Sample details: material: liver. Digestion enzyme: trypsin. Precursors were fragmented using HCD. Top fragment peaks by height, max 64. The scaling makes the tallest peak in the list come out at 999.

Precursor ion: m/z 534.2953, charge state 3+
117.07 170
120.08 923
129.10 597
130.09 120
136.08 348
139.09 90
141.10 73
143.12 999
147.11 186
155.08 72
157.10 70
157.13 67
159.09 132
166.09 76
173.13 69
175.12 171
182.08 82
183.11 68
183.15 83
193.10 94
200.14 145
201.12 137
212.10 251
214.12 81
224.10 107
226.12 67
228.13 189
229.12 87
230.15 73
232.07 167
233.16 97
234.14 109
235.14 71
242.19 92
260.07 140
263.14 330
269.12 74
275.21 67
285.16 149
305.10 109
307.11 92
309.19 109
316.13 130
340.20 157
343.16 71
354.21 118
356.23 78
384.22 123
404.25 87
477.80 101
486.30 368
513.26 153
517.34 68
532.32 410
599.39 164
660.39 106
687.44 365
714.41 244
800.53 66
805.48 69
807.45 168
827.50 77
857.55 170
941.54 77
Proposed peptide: (cam)-LGGVEFNIDLPNKK (75%)
Neutral mass: 1599.864 Da
Assignments:
m/z 147.11: y1 +K
m/z 275.21: y2 +K
m/z 486.30: y4 +PN
m/z 599.39: y5 +L
m/z 714.41: y6 +D
m/z 827.50: y7 +I
m/z 941.54: y8 +N
m/z 228.13: b2 +(cam)-LG
m/z 285.16: b3 +G
m/z 384.22: b4 +V
m/z 513.26: b5 +E
m/z 129.10: y1-H2O
m/z 130.09: y1-NH3
m/z 235.14: y4-NH3²⁺
m/z 143.12: a1
m/z 200.14: a2
m/z 356.23: a4
m/z 214.12: internal-GGV
m/z 340.20: internal-PNK
m/z 343.16: internal-NID
m/z 120.08: imm F